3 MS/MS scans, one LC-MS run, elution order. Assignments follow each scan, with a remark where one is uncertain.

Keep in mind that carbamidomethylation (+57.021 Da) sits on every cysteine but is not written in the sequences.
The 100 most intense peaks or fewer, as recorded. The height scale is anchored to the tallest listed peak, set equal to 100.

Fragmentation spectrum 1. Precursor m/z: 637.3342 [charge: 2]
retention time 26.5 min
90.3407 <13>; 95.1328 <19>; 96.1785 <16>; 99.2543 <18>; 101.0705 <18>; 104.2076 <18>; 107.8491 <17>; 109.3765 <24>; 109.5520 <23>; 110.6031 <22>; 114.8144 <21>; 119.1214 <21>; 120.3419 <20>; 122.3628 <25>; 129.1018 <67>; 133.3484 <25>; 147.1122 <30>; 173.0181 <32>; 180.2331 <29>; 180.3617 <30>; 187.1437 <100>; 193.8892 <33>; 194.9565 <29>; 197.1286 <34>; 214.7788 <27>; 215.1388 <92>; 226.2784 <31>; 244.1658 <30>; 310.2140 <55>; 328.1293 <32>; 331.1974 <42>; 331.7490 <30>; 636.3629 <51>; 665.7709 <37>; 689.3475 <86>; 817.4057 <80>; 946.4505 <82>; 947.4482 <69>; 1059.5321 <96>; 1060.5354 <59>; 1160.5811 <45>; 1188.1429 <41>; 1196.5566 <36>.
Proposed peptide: ITLEQGEATSPK (very strong)
Explained intensity: 58%
Neutral mass: 1272.654 Da
Matched peaks:
  187.1437 a2
  1059.5321 y10
  215.1388 b2
  689.3475 y7
  946.4505 y9
  817.4057 y8
  947.4482 y9 13C
  129.1018 y1-H2O
  1060.5354 y10 13C
  310.2140 b3-H2O
  1160.5811 y11
  331.1974 y3
  197.1286 b2-H2O
  147.1122 y1
  244.1658 y2
  101.0705 immonium Q

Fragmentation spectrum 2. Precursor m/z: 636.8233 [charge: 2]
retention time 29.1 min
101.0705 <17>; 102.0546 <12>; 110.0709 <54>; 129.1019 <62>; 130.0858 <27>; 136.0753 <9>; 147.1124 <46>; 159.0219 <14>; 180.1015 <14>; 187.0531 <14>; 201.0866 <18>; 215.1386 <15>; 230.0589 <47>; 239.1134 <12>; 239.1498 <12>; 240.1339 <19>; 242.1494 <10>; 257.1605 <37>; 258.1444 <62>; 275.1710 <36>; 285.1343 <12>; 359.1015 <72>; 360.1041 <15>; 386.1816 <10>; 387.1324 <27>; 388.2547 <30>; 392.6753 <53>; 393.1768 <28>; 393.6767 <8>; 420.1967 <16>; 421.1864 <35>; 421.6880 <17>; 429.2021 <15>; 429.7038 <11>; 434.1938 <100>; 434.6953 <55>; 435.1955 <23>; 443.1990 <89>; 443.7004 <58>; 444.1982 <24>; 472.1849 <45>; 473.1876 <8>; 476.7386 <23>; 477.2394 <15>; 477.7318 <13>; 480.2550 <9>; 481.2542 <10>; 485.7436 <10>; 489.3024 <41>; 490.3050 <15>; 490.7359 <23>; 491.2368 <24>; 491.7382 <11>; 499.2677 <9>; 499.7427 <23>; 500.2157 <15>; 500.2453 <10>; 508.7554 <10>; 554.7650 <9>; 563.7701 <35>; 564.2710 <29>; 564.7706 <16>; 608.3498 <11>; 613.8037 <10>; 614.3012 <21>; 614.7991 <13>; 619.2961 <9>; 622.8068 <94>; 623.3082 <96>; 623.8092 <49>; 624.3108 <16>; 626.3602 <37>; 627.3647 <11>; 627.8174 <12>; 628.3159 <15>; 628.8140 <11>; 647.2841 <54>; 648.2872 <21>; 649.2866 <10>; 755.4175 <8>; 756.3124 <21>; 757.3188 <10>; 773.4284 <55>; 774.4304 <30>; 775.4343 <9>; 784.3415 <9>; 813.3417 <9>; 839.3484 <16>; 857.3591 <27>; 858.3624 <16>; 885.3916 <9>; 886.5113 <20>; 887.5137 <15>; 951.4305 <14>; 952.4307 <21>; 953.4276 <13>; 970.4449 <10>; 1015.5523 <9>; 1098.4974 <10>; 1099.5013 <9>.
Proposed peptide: no confident match
Neutral mass: 1271.632 Da

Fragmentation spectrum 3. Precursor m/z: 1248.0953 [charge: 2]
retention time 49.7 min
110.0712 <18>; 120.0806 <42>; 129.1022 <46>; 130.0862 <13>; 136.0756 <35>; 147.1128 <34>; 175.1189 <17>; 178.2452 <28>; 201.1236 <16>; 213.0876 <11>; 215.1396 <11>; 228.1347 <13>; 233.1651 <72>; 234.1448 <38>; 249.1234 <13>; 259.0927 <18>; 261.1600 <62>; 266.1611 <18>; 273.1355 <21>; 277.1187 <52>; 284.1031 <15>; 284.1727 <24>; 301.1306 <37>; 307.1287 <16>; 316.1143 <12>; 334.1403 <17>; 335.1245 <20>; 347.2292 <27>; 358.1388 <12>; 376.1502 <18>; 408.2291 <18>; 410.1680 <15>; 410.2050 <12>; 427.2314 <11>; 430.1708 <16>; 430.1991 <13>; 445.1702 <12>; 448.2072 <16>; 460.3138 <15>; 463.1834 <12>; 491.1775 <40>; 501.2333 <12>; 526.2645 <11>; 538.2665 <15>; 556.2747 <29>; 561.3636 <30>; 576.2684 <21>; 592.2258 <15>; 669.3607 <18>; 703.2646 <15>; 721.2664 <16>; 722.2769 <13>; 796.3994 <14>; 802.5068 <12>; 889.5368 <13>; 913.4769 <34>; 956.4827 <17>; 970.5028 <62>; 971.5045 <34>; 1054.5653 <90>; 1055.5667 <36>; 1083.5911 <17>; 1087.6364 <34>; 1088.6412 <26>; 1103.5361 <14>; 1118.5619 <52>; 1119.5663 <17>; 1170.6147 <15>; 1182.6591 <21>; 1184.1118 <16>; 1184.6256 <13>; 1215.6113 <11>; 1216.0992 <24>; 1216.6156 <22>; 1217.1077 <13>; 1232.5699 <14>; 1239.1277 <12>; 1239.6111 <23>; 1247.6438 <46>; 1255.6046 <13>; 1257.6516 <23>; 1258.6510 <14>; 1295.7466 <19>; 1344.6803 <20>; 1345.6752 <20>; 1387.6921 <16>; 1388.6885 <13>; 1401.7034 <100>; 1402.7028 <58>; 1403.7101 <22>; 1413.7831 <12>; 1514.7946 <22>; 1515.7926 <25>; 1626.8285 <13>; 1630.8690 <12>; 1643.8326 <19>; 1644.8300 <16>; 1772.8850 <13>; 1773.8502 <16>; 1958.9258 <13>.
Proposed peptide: FIFEGEEEIGSSSLGPFIEE[Methyl]HK (strong)
Explained intensity: 45%
Neutral mass: 2494.176 Da
Matched peaks:
  1401.7034 y13
  233.1651 a2
  261.1600 b2
  970.5028 y8
  1402.7028 y13 13C
  129.1022 y1-H2O
  120.0806 immonium F
  147.1128 y1
  971.5045 y8 13C
  913.4769 y7
  556.2747 y4
  1515.7926 y14 13C
  284.1727 y2
  1239.6111 parent-NH3^2
  1257.6516 y11
  1403.7101 y13 13C2
  1514.7946 y14
  1345.6752 y12 13C
  1344.6803 y12
  1643.8326 y15
  669.3607 y5
  110.0712 immonium H
  408.2291 b3
  266.1611 y2-H2O
  1083.5911 y9
  334.1403 int. FEG
  1644.8300 y15 13C
  538.2665 y4-H2O
  1170.6147 y10
  410.1680 int. EE[Methyl]H
  1258.6510 y11 13C
  130.0862 y1-NH3
  1626.8285 y15-NH3
  1772.8850 y16
  1958.9258 y18
  316.1143 int. EGE
  410.2050 y3-NH3
  463.1834 int. FEGE
  427.2314 y3

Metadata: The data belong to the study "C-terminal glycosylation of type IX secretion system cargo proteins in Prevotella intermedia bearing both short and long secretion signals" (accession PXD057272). Derived from Prevotella intermedia ATCC 25611 = DSM 20706. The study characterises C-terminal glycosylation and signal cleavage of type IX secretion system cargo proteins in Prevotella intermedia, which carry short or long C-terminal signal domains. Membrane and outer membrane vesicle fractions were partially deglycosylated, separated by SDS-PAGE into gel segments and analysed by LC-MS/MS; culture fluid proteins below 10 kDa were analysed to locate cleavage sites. The protease used was trypsin. Note that the instrument was Orbitrap Fusion Lumos.